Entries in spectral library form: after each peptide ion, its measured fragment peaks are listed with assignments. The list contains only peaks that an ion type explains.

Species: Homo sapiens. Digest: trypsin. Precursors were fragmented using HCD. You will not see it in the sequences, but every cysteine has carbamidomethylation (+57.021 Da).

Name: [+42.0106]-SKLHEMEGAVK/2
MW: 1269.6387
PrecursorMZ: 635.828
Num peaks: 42
102.055 3 a1
110.071 9 imm. H
129.102 45 y1-H2O
130.086 16 y1-NH3
147.113 37 y1
171.113 20 internal AV
223.155 2 internal LH-CO
240.134 26 b2-H2O
241.118 3 b2-NH3
246.182 14 y2
251.150 5 internal LH
258.145 19 b2
267.109 3 internal HE
317.216 3 y3
353.219 8 b3-H2O
371.229 16 b3
374.240 12 y4
450.715 25 y8++
477.721 6 b8++
480.292 4 a4
490.276 3 b4-H2O
503.280 4 y5
504.236 5 b9-H2O++
507.258 22 y9++
508.288 9 b4
513.239 12 b9++
527.189 2 internal HEME
562.771 2 b10++
571.306 10 y10++
626.822 100 precursor-H2O++
763.366 36 y7
879.402 2 b7-H2O
897.412 7 b7
900.424 66 y8
954.430 6 b8
997.478 5 a9
1007.461 9 b9-H2O
1013.507 56 y9
1025.472 30 b9
1096.547 3 a10
1106.540 5 b10-H2O
1124.540 19 b10
Estimated confidence: confident

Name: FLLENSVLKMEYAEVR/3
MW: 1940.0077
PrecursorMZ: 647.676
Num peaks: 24
120.081 86 imm. F
136.075 10 imm. Y
173.091 4 internal AE-CO
175.118 14 y1
201.086 14 internal AE
215.139 4 internal LE-CO
233.164 100 a2
242.186 4 internal LK
243.134 6 internal LE
261.159 47 b2
274.186 24 y2
301.148 4 internal NSV
474.266 5 y4
513.259 12 y8++
569.799 4 y9++
637.327 18 y5
719.870 25 y12++
766.366 20 y6
775.383 4 y13-H2O++
784.392 38 y13++
840.929 97 y14++
897.418 38 y7
1025.508 26 y8
1138.595 30 y9
Estimated confidence: confident

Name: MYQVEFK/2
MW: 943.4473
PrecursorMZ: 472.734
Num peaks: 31
120.082 13 imm. F
129.103 27 y1-H2O
130.087 13 y1-NH3
136.077 46 imm. Y
147.114 18 y1
200.141 5 internal QV-CO
201.125 3 internal VE-CO
211.109 9 internal VE-H2O
228.136 6 internal QV
229.120 10 internal VE
267.118 100 a2
276.173 12 y2-H2O
277.120 3 internal EF
292.131 28 internal YQ
294.183 63 y2
295.113 7 b2
339.169 16 internal QVE-H2O
357.180 12 internal QVE
376.189 4 internal VEF
391.200 8 internal YQV
405.216 39 y3-H2O
423.172 7 b3
423.227 10 y3
504.247 10 internal QVEF
520.245 5 internal YQVE
522.297 25 y4
632.346 21 y5-H2O
633.331 40 y5-NH3
650.356 17 y5
813.420 27 y6
944.460 13 precursor
Estimated confidence: confident

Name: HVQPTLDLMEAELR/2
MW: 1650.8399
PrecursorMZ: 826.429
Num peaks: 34
110.071 40 imm. H
158.092 2 y1-NH3
175.119 13 y1
199.107 2 internal PT
201.123 3 internal LD-CO
209.139 88 a2
226.118 2 internal QP
228.133 3 internal VQ
229.118 3 internal LD
237.134 65 b2
271.176 2 y2-NH3
288.202 17 y2
347.182 100 b3-H2O
348.166 4 b3-NH3
365.192 17 b3
417.243 2 y3
427.217 4 internal PTLD
488.281 12 y4
540.302 2 internal PTLDL
617.323 5 y5
699.356 5 y12-H2O++
748.364 7 y6
791.401 2 b7
861.447 26 y7
976.474 12 y8
1089.557 4 y9
1190.603 8 y10
1269.646 3 y11-H2O
1270.641 3 y11-NH3
1287.657 69 y11
1397.706 7 y12-H2O
1398.692 22 y12-NH3
1415.716 26 y12
1514.784 10 y13
Estimated confidence: confident

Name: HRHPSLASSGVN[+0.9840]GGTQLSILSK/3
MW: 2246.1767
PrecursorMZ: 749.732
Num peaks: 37
110.071 60 imm. H
129.102 48 y1-H2O
130.086 22 y1-NH3
147.113 46 y1
234.145 53 y2
294.167 34 b2
299.154 25 b5-H2O++
308.159 34 b5++
347.229 41 y3
355.695 28 b6-H2O++
364.701 38 b6++
400.219 57 b7++
431.225 36 b3
434.730 30 b8-H2O++
443.732 41 b8++
478.245 28 b9-H2O++
506.756 60 b10-H2O++
515.761 52 b10++
547.345 42 y5
551.297 21 y11-NH3++
565.297 17 b11++
609.337 18 y12++
622.807 24 b12++
660.429 25 y6
728.396 22 b6
788.484 20 y7
794.381 22 b16++
799.432 26 b7
885.445 34 b18-H2O++
894.444 18 b18++
946.561 19 y9
1003.579 46 y10
1030.516 43 b10
1101.587 22 y11-NH3
1118.604 100 y11
1129.590 14 b11
1274.693 20 y13
Estimated confidence: confident